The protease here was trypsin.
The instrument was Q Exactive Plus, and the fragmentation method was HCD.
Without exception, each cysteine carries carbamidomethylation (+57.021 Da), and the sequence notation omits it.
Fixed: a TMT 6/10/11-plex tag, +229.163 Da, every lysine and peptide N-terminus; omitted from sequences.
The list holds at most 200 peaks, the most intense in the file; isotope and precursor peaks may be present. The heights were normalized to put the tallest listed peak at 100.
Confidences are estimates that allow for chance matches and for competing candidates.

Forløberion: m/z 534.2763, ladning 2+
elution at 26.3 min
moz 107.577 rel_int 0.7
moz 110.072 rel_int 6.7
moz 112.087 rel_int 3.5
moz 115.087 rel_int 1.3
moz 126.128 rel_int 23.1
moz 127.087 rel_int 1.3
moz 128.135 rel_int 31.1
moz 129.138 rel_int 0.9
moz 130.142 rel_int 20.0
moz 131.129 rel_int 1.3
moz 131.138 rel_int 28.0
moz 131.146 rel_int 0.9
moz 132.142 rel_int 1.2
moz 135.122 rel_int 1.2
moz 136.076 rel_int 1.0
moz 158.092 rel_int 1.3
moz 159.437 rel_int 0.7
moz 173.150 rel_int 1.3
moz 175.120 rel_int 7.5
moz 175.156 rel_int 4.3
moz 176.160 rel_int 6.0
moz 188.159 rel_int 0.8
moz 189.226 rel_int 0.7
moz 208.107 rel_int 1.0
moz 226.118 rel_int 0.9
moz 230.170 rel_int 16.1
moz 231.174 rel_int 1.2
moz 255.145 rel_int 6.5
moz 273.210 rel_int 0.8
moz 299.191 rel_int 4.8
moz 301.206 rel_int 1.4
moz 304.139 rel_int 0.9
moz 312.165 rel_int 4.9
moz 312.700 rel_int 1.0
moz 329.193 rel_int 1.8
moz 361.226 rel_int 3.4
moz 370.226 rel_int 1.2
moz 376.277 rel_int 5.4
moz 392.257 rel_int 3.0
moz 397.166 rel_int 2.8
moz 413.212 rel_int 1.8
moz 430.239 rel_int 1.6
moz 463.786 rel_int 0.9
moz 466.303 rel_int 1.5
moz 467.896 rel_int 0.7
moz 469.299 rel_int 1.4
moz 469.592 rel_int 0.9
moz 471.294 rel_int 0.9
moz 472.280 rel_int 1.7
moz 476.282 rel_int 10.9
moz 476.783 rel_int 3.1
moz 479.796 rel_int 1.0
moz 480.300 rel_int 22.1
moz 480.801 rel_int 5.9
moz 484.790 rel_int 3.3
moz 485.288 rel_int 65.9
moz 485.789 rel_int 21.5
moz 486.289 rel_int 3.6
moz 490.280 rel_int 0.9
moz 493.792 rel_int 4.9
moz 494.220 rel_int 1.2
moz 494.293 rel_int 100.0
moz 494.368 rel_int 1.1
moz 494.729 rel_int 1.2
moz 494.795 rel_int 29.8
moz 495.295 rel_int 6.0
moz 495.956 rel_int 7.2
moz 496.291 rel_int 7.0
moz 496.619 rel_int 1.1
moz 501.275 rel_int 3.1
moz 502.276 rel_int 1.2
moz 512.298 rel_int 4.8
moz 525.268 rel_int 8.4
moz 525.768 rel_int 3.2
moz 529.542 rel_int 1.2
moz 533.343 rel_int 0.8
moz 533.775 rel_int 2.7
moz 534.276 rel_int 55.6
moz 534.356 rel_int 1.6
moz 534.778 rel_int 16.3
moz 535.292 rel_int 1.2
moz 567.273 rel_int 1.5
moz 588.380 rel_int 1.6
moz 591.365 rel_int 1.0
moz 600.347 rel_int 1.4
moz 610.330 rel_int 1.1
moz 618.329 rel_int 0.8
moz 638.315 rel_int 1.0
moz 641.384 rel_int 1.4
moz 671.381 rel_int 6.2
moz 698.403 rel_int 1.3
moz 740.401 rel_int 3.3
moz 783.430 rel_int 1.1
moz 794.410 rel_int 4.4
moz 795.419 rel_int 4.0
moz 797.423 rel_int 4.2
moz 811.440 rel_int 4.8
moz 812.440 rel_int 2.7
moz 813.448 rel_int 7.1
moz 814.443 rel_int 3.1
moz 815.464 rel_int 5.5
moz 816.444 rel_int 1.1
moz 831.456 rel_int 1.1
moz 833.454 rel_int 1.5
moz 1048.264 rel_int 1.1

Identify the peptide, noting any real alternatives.
S[Phospho]AVATGPR [firm]

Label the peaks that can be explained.
* 112.09 = imm(R-NH3)
* 126.13 = tag reporter
* 128.14 = tag reporter
* 129.14 = tag reporter
* 130.14 = tag reporter
* 131.14 = tag reporter
* 131.15 = tag reporter
* 132.14 = tag reporter 13C
* 158.09 = y1-NH3
* 175.12 = y1
* 230.17 = cleaved tag
* 231.17 = cleaved tag 13C
* 255.15 = y2-NH3
* 312.17 = y3-NH3
* 329.19 = y3
* 370.23 = b2-H3PO4
* 397.17 = b1
* 413.21 = y4-NH3
* 430.24 = y4
* 469.30 = b3-H3PO4
* 485.29 = precursor-H3PO4^2+
* 485.79 = precursor-H3PO4^2+ 13C
* 486.29 = precursor-H3PO4^2+ 13C2
* 501.28 = y5
* 502.28 = y5 13C
* 525.27 = precursor-H2O^2+
* 525.77 = precursor-H2O^2+ 13C
* 534.28 = precursor^2+
* 534.78 = precursor^2+ 13C
* 567.27 = b3
* 600.35 = y6
* 638.32 = b4
* 641.38 = b5-H3PO4
* 671.38 = y7
* 698.40 = b6-H3PO4

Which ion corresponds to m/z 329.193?
Peak at m/z 329.193, assigned y3: the last 3 residues (GPR), charge 1+.

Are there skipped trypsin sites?
Zero missed sites.